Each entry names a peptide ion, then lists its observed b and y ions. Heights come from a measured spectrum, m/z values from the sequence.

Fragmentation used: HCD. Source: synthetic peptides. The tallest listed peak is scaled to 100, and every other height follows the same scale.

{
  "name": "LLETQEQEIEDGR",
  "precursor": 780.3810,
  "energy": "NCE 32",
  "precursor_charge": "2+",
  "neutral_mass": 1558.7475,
  "ms2": [[175.119, 7, "y1"], [227.175, 100, "b2"], [232.140, 91, "y2"], [347.167, 35, "y3"], [356.218, 25, "b3"], [457.266, 10, "b4"], [476.210, 60, "y4"], [552.252, 1, "y9^2"], [585.324, 4, "b5"], [589.294, 49, "y5"], [602.776, 4, "y10^2"], [667.297, 2, "y11^2"], [714.367, 4, "b6"], [718.337, 50, "y6"], [842.425, 2, "b7"], [846.395, 63, "y7"], [971.468, 4, "b8"], [975.438, 92, "y8"], [1103.496, 47, "y9"], [1204.544, 84, "y10"], [1333.587, 63, "y11"], [1446.671, 5, "y12"]]
}

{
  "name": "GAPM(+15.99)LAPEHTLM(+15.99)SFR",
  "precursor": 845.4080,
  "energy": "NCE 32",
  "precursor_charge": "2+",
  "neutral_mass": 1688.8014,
  "ms2": [[175.119, 4, "y1"], [226.119, 6, "b3"], [322.187, 2, "y2"], [373.154, 10, "b4"], [409.219, 4, "y3"], [454.226, 2, "y7^2"], [486.238, 11, "b5"], [556.255, 3, "y4"], [557.275, 15, "b6"], [567.274, 12, "y9^2"], [567.784, 2, "b11^2"], [602.793, 8, "y10^2"], [659.335, 3, "y11^2"], [669.339, 2, "y5"], [732.852, 5, "y12^2"], [770.387, 6, "y6"], [781.379, 61, "y13^2"], [816.897, 2, "y14^2"], [907.445, 9, "y7"], [920.429, 1, "b9"], [1036.488, 3, "y8"], [1133.541, 100, "y9"], [1204.578, 27, "y10"], [1317.662, 13, "y11"], [1464.697, 2, "y12"]]
}

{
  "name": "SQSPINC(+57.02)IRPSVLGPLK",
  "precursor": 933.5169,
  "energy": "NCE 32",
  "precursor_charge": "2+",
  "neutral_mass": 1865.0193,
  "ms2": [[147.113, 30, "y1"], [216.098, 68, "b2"], [260.197, 9, "y2"], [303.130, 35, "b3"], [357.250, 44, "y3"], [400.183, 3, "b4"], [414.271, 86, "y4"], [513.267, 5, "b5"], [527.355, 29, "y5"], [626.424, 3, "y6"], [627.310, 5, "b6"], [670.343, 3, "b12^2"], [677.387, 12, "y12^2"], [755.396, 5, "b14^2"], [782.456, 100, "y14^2"], [787.340, 3, "b7"], [810.508, 31, "y8"], [825.972, 56, "y15^2"], [860.464, 4, "b16^2"], [890.001, 5, "y16^2"], [966.609, 24, "y9"], [1056.526, 25, "b9"], [1079.693, 12, "y10"], [1239.724, 20, "y11"], [1339.679, 16, "b12"], [1353.767, 27, "y12"], [1452.763, 24, "b13"], [1466.851, 8, "y13"], [1509.784, 26, "b14"], [1563.904, 39, "y14"], [1650.936, 16, "y15"]]
}

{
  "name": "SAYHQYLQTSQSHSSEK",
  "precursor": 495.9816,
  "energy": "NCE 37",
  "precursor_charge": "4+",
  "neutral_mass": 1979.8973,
  "ms2": [[147.113, 52, "y1"], [159.076, 38, "b2"], [276.155, 9, "y2"], [294.143, 6, "y5^2"], [337.659, 7, "y6^2"], [363.187, 31, "y3"], [375.664, 2, "b6^2"], [401.688, 4, "y7^2"], [432.206, 16, "b7^2"], [445.204, 28, "y8^2"], [450.219, 68, "y4"], [459.199, 34, "b4"], [495.728, 21, "y9^2"], [569.257, 18, "b15^3"], [587.257, 100, "b5"], [590.275, 3, "b10^2"], [608.283, 2, "y15^3"], [616.299, 6, "y11^2"], [674.310, 77, "y6"], [750.321, 72, "b6"], [766.350, 2, "b13^2"], [802.369, 19, "y7"], [863.405, 12, "b7"], [889.401, 38, "y8"], [990.449, 22, "y9"], [991.463, 12, "b8"], [1118.507, 2, "y10"]]
}

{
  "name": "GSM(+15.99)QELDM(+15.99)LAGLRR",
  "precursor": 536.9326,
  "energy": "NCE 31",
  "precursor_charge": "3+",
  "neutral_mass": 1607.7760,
  "ms2": [[145.061, 8, "b2"], [175.119, 16, "y1"], [251.166, 2, "y4^2"], [286.685, 3, "y5^2"], [292.096, 7, "b3"], [343.227, 2, "y6^2"], [416.745, 28, "y7^2"], [420.155, 3, "b4"], [474.258, 23, "y8^2"], [501.326, 2, "y4"], [530.800, 68, "y9^2"], [549.197, 3, "b5"], [572.363, 2, "y5"], [595.322, 78, "y10^2"], [659.351, 100, "y11^2"], [732.869, 20, "y12^2"], [832.482, 2, "y7"]]
}

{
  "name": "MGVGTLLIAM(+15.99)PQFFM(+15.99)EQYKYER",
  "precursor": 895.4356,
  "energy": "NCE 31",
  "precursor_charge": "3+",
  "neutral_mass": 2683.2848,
  "ms2": [[175.119, 28, "y1"], [189.069, 31, "b2"], [288.138, 8, "b3"], [304.162, 7, "y2"], [446.207, 7, "b5"], [467.225, 15, "y3"], [559.291, 7, "b6"], [595.320, 13, "y4"], [672.375, 11, "b7"], [758.383, 13, "y5"], [841.388, 100, "y12^2"], [886.442, 55, "y6"], [914.905, 20, "y13^2"], [950.424, 21, "y14^2"], [1006.966, 13, "y15^2"], [1063.508, 18, "y16^2"], [1120.050, 9, "y17^2"], [1162.520, 11, "y8"], [1199.084, 11, "y19^2"], [1309.588, 8, "y9"], [1456.657, 9, "y10"], [1681.768, 17, "y12"]]
}

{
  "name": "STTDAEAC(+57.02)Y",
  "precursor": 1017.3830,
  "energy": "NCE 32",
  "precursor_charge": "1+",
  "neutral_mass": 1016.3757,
  "ms2": [[189.087, 42, "b2"], [290.135, 7, "b3"], [342.112, 100, "y2"], [405.162, 52, "b4"], [413.149, 26, "y3"], [476.199, 42, "b5"], [605.241, 34, "b6"], [676.278, 37, "b7"]]
}

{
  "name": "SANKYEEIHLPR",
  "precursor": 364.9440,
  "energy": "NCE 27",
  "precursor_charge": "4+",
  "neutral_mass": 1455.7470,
  "ms2": [[159.076, 26, "b2"], [175.119, 28, "y1"], [261.661, 63, "y4^2"], [272.172, 100, "y2"], [273.119, 3, "b3"], [318.203, 36, "y5^2"], [382.724, 10, "y6^2"], [385.256, 78, "y3"], [395.552, 19, "y9^3"], [428.219, 35, "b11^3"], [433.567, 55, "y10^3"], [447.246, 32, "y7^2"], [457.246, 43, "y11^3"], [522.315, 80, "y4"], [528.777, 77, "y8^2"], [592.825, 30, "y9^2"], [635.399, 17, "y5"], [649.846, 3, "y10^2"], [764.441, 19, "y6"], [822.363, 3, "b7"], [893.484, 16, "y7"], [935.447, 4, "b8"], [1056.547, 9, "y8"]]
}

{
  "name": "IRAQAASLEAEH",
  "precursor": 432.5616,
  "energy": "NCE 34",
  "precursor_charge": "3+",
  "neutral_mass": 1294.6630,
  "ms2": [[156.077, 100, "y1"], [235.148, 7, "b4^2"], [270.192, 6, "b2"], [270.666, 5, "b5^2"], [285.119, 17, "y2"], [299.645, 2, "y5^2"], [341.230, 6, "b3"], [349.701, 2, "b7^2"], [356.156, 24, "y3"], [469.288, 34, "b4"], [485.199, 25, "y4"], [540.325, 50, "b5"], [598.283, 8, "y5"], [611.362, 14, "b6"], [685.315, 10, "y6"], [698.394, 12, "b7"]]
}

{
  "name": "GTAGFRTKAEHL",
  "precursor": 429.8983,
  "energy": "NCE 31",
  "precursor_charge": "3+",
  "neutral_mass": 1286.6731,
  "ms2": [[132.102, 4, "y1"], [159.076, 19, "b2"], [269.161, 20, "y2"], [398.203, 3, "y3"], [427.746, 2, "y7^2"], [469.241, 4, "y4"], [501.280, 6, "y8^2"], [529.791, 59, "y9^2"], [565.309, 100, "y10^2"], [578.797, 7, "b11^2"], [615.833, 2, "y11^2"], [698.383, 2, "y6"]]
}